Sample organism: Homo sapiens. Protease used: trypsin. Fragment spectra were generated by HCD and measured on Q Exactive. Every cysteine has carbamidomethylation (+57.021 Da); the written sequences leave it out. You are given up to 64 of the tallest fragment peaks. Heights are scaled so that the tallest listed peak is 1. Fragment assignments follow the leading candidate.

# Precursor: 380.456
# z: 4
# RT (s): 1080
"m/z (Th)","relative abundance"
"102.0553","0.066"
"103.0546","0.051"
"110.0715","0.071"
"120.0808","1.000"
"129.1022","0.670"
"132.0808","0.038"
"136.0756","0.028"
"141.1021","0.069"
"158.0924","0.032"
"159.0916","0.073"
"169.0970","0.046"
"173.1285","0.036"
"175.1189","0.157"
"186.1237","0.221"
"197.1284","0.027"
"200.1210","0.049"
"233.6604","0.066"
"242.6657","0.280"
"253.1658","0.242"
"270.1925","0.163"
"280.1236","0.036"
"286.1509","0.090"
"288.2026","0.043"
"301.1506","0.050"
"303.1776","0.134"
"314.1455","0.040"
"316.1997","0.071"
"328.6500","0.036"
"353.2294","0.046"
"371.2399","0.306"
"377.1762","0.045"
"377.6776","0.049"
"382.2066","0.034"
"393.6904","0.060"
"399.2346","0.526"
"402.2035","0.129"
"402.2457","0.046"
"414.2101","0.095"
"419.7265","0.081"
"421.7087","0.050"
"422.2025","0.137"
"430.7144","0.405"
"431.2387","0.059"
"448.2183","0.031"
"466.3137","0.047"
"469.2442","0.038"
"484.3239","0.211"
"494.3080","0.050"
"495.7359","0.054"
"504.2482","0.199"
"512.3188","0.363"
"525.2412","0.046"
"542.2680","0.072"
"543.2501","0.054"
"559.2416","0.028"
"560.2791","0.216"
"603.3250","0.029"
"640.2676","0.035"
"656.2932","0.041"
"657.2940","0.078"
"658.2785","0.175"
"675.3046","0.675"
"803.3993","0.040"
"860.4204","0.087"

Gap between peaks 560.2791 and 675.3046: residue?
The residue matching the gap of 115.0255 is aspartate (D), residue mass 115.0269.

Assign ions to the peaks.
175.1189	y1+ +R
303.1776	y2+ +Q
431.2387	y3+ +Q
560.2791	y4+ +E
675.3046	y5+ +D
803.3993	y6+ +K
402.2035	y6++
860.4204	y7+ +G
430.7144	y7++
504.2482	y8++ +F
469.2442	y11+++ +REL
270.1925	b2+ +LR
399.2346	b3+ +E
200.1210	b3++
512.3188	b4+ +L
158.0924	y1-NH3+
286.1509	y2-NH3+
414.2101	y3-NH3+
542.2680	y4-H2O+
543.2501	y4-NH3+
657.2940	y5-H2O+
658.2785	y5-NH3+
393.6904	y6-NH3++
421.7087	y7-H2O++
422.2025	y7-NH3++
495.7359	y8-NH3++
253.1658	b2-NH3+
382.2066	b3-NH3+
494.3080	b4-H2O+
371.2399	a3+
484.3239	a4+
186.1237	internal-GK
301.1506	internal-GKD
448.2183	internal-FGKD
102.0553	imm E
120.0808	imm F

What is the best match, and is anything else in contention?
LRELFGKDEQQR (near certain, 99%)

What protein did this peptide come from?
Complex I assembly factor TIMMDC1, mitochondrial (TIMMDC1, Q9NPL8), residues 58 to 69.

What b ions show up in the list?
b2, b3 and b4.

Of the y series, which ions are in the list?
y1, y2, y3, y4, y5, y6, y7, y8 and y11.

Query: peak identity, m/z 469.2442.
At m/z 469.2442: y11+++, corresponding to the last 11 residues (RELFGKDEQQR), charge 3+.